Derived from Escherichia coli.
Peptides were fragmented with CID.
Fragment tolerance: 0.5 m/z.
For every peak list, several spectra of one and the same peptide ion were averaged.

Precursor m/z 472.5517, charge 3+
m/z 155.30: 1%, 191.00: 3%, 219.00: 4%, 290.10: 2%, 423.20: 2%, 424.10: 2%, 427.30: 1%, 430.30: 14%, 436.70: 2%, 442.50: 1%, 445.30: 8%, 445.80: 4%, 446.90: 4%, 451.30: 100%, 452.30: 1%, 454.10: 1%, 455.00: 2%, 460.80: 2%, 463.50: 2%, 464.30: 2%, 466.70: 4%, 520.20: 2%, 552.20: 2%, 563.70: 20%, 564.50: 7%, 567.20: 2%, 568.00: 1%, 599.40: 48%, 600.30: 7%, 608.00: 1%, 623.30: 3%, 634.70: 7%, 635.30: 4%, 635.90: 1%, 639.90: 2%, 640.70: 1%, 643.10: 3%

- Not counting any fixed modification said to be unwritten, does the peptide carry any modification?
  Yes, the peptide has oxidation on M1 and oxidation on M11.

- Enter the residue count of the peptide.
  12 residues.

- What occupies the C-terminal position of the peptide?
  R (arginine).

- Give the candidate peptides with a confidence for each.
  * M[+15.9949]AASRPYAETM[+15.9949]R	99%

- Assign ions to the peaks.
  {"a2": 191.00, "b2": 219.00, "y3": 423.20, "parent-H2O+++": 466.70, "y9++": 563.70, "y10++": 599.40, "y5": 623.30, "y11++": 634.70}

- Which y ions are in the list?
  y3, y5, y9, y10 and y11.

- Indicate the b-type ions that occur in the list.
  b2.

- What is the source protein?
  ATP synthase gamma chain (atpG, P0ABA6), residues 39 to 50.

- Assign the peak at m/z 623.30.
  m/z 623.30 is assigned as y5, that is, the last 5 residues (AETMR), charge 1+.